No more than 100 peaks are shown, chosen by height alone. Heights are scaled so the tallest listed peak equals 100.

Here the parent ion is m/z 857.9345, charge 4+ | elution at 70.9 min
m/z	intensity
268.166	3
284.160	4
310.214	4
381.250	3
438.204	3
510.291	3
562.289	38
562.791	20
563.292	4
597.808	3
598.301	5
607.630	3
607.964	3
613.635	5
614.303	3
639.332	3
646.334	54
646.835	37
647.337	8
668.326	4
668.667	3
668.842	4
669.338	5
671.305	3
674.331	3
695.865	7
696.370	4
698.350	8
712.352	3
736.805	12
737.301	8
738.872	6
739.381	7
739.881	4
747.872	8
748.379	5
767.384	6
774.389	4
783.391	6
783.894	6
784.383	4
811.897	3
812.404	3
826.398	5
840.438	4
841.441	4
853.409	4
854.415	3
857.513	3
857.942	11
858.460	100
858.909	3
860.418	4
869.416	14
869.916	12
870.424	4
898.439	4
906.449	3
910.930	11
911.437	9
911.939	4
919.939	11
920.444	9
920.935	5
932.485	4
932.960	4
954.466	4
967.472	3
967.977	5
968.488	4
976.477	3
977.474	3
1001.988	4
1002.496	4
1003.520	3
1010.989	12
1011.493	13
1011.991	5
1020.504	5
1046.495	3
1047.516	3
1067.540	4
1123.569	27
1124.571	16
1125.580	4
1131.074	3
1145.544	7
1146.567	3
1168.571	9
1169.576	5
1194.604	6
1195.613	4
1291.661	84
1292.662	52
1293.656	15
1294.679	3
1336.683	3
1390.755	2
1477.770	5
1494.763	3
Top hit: LPVAEEQKGDTPASAAGDTLSVPAPTVQHEDAVK 0.98
Modified residues: none
Molecular formula: C147H238N40O54
Precursor mass error: -0.5 ppm
Matched intensity: 73%
Protein match: MICOS complex subunit MIC60 (Immt, A0A9J7JX72)
Residues: 123-156
Protein's organism: Cricetulus griseus
Measured neutral mass: 3427.709 Da
Residues the ladder does not order: L1-V3, K8-D10, P12-A13, P25-V27, H29-K34
Peak annotations: {"1291.661": "y12", "646.334": "y12++", "1292.662": "y12 iso1", "562.289": "y10++", "646.835": "y12++ iso1", "1123.569": "y10", "562.791": "y10++ iso1", "1124.571": "y10 iso1", "1293.656": "y12 iso2", "869.416": "b18++", "1011.493": "b21-H2O++ iso1", "1010.989": "b21-H2O++", "869.916": "b18++ iso1", "910.930": "b19-H2O++", "919.939": "b19++", "911.437": "b19-H2O++ iso1", "1168.571": "b11", "920.444": "b19++ iso1", "747.872": "b15++", "647.337": "y12++ iso2", "698.350": "y6", "739.381": "y14++", "695.865": "y13++", "783.391": "b16++", "1194.604": "y11", "783.894": "b16++ iso1", "738.872": "b15-H2O++", "767.384": "b7", "967.977": "y19++", "1169.576": "b11 iso1", "1011.991": "b21-H2O++ iso2", "1477.770": "y14", "748.379": "b15++ iso1", "669.338": "y20+++", "826.398": "y7", "1067.540": "b10", "968.488": "y19++ iso1", "284.160": "int. SVP", "870.424": "b18++ iso2", "310.214": "b3", "563.292": "int. PTVQH", "739.881": "y14++ iso1", "668.842": "b13++", "932.485": "y18++", "1195.613": "y11 iso1", "911.939": "b19-H2O++ iso2", "860.418": "b18-H2O++", "1125.580": "y10 iso2", "696.370": "y13++ iso1", "774.389": "b16-H2O++", "812.404": "b17++ iso1", "976.477": "b20++", "510.291": "b5", "712.352": "b14++", "639.332": "b6", "381.250": "b4", "597.808": "y11++", "268.166": "int. PVA", "1131.074": "y23++", "1336.683": "b13", "967.472": "b20-H2O++", "1494.763": "b15", "1003.520": "y20++", "811.897": "b17++", "1390.755": "y13"}

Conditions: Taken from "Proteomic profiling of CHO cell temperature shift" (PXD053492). Sample: Cricetulus griseus. Recorded for this sample: strain: CHO-K1 (monoclonal antibody producing); material: cells; medium: SFM-II; treatment: 37 °C (no shift). Enzymatic digestion was performed using trypsin. These are HCD spectra acquired on Orbitrap Eclipse.